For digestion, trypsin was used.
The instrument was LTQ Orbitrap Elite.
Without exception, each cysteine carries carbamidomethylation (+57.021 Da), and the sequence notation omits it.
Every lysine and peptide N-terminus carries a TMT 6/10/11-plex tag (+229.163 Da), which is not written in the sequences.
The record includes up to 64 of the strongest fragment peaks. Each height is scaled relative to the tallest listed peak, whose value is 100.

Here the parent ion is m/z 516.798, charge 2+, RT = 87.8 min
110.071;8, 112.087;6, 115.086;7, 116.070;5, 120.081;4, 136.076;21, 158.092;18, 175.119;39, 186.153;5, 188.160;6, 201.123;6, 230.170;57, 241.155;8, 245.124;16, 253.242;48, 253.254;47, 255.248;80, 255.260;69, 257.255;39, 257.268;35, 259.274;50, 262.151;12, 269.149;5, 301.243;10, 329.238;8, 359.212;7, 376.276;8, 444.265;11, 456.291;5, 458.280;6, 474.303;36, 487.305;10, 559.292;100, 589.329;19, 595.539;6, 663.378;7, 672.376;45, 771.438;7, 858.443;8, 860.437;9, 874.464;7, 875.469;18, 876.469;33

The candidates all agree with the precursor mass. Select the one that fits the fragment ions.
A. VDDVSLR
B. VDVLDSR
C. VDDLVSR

The answer is C.

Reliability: 99%
Interpreted peaks: y_1 at 175.119, y_2 at 262.151, y_4 at 474.303, y_5 at 589.329, b_1 at 329.238, b_2 at 444.265, b_3 at 559.292, b_4 at 672.376, b_5 at 771.438, y_1-17 at 158.092, y_2-17 at 245.124, y_4-18 at 456.291, a_1 at 301.243, immonium R-17 at 112.087, whole tag at 230.170